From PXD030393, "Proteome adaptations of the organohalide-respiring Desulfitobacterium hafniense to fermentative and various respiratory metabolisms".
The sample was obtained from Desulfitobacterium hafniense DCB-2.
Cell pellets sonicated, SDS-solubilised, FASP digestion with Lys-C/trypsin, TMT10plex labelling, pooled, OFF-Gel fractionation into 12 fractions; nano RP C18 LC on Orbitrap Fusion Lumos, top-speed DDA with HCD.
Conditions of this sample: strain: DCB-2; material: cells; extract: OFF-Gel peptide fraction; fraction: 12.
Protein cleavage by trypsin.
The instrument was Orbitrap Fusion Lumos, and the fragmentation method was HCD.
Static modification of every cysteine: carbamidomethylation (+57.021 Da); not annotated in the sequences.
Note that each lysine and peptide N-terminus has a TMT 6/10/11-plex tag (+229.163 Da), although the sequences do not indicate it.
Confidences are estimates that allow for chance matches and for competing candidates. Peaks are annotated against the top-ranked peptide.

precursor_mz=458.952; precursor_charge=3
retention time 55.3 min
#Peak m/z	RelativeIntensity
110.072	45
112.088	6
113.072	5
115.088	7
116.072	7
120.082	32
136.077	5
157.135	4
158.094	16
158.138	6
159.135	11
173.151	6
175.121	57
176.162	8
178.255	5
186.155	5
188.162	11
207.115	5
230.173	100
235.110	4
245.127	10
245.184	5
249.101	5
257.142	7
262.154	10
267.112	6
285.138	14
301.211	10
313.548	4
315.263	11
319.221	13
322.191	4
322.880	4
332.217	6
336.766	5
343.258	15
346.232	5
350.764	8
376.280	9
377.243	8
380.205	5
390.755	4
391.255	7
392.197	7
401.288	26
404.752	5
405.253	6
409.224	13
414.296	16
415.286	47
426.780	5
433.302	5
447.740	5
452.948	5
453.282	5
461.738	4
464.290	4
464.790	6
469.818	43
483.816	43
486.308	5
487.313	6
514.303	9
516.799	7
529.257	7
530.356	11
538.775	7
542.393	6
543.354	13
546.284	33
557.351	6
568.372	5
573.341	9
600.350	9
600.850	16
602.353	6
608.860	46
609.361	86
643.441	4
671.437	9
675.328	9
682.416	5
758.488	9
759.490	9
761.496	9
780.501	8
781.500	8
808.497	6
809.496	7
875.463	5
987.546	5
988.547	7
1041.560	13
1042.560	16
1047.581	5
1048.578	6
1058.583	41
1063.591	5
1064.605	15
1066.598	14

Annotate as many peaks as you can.
110.07 (imm. H), 112.09 (imm. R-17), 120.08 (imm. F), 158.09 (y1-17), 175.12 (y1), 230.17 (intact tag), 245.13 (y2-17), 262.15 (y2), 315.26 (a1), 343.26 (b1), 350.76 (b2(2+)), 392.20 (y3-17), 409.22 (y3), 415.29 (b3(2+)), 452.95 (p-18(3+)), 453.28 (p-18(3+) 13C), 483.82 (b4(2+)), 516.80 (y6(2+)), 529.26 (y4-17), 546.28 (y4), 557.35 (b5(2+)), 675.33 (y5)

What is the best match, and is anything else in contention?
#1 LKEHFSR | very high

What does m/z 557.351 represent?
Ion: b5(2+). m/z: 557.351. Corresponds to the first 5 residues (LKEHF), charge 2+.

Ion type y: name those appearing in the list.
y1, y2, y3, y4, y5 and y6.

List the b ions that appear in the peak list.
b1, b2, b3, b4 and b5.

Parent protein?
Formate dehydrogenase, alpha subunit (Dhaf_4271, B8FUK6), residues 358 to 364.